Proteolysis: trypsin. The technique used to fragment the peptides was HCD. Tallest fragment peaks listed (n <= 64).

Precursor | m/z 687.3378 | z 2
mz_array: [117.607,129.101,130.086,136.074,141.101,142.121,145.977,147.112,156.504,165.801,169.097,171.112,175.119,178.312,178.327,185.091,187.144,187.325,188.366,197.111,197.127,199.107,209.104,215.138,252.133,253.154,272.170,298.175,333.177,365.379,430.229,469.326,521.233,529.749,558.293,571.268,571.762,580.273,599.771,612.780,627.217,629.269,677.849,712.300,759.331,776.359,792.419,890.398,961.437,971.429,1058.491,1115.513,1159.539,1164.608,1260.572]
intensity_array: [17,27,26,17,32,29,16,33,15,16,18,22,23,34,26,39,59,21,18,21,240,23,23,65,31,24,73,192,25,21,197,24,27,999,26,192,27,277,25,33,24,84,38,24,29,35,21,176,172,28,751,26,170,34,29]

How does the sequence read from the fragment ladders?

Precursor m/z = 687.3378, charge = 2+, neutral mass = 1372.661 Da.

With water plus a proton (19.018) as the starting point, the y ladder from the C-terminus reads:
y1 147.112: +128.094 = K
y 333.177: +186.065 = maybe W, or A + D, or E + G; order not shown
y 430.229: +97.052 = P
y 558.293: +128.064 = Q
y 776.359: +218.066 = maybe A + M(+15.99), or M + S; order not shown
y 890.398: +114.039 = N
y 961.437: +71.039 = A
y 1058.491: +97.054 = P
y 1159.539: +101.048 = T
From: last y ion; to: whole peptide (MH+); difference: 214.13 = maybe L/I + T; order not shown

Putting the steps together: <gap 214.13>TPAN<gap 218.066>QP<gap 186.065>K. This is not a full sequence.

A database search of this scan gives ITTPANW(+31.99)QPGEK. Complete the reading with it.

IT weighs 214.132, for the gap of 214.13.
W(+31.99) weighs 218.069, for the gap of 218.066.
GE weighs 186.064, for the gap of 186.065.
Its calculated mass is 1372.662 Da, and the precursor gives 1372.661.

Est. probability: 0.90
Explained peaks: {"129.101": "y_1-H2O", "130.086": "y_1-NH3", "141.101": "int(PA-CO)", "147.112": "y_1", "169.097": "int(PA)", "171.112": "int(TP-CO)", "187.144": "a_2", "197.127": "b_2-H2O", "199.107": "int(TP)", "215.138": "b_2", "298.175": "b_3-H2O", "333.177": "y_3", "430.229": "y_4", "521.233": "y_9-NH3++", "529.749": "y_9++", "558.293": "y_5", "571.268": "y_10-H2O++", "571.762": "y_10-NH3++", "580.273": "y_10++", "629.269": "int(PANW(+31.99)Q)", "759.331": "y_6-NH3", "776.359": "y_6", "890.398": "y_7", "961.437": "y_8", "1058.491": "y_9", "1159.539": "y_10"}